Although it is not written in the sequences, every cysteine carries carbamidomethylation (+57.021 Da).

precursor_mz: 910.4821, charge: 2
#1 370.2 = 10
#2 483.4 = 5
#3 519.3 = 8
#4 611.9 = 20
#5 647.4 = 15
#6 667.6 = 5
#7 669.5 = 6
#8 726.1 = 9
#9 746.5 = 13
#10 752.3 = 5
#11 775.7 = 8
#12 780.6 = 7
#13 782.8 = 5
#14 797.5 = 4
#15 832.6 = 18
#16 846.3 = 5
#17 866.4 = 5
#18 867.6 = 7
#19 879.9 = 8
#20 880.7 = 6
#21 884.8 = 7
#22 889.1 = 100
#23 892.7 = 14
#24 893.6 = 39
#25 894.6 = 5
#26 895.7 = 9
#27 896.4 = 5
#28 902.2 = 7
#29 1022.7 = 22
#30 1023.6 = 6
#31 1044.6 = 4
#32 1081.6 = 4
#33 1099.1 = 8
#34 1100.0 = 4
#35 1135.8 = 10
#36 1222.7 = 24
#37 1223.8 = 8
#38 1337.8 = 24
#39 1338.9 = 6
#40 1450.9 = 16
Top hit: (carb)-LNVLDSIEFVQSERK (85%); alternatively something else (15%)
Mods: carbamylation on the N-terminus
Monoisotopic mass: 1818.9476 Da
Mass error: +1.1 ppm
Matched intensity: 57%
Bond coverage: 11 of 14
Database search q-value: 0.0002
Protein: Phenylalanine--tRNA ligase beta subunit (pheT, P17922)
Protein's organism: Bacillus subtilis
Labelled peaks:
- 370.2: b3
- 483.4: b4
- 519.3: y4
- 611.9: y10(2+)
- 647.4: y5
- 669.5: y11(2+)
- 726.1: y12(2+)
- 746.5: y6
- 775.7: y13(2+)
- 780.6: b7-18
- 832.6: y14(2+)
- 893.6: y7
- 894.6: y7+i
- 1022.7: y8
- 1023.6: y8+i
- 1135.8: y9
- 1222.7: y10
- 1223.8: y10+i
- 1337.8: y11
- 1338.9: y11+i
- 1450.9: y12

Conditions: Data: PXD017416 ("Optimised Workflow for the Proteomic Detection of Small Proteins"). Source species: Bacillus subtilis subsp. subtilis str. 168. Conditions of this sample: strain: 168 trp+; material: cells; extract: Lys-C digest; method: LTQ Orbitrap Elite, CID. Precursors were fragmented using CID. Low-resolution MS/MS; allow 0.5 m/z on fragment masses.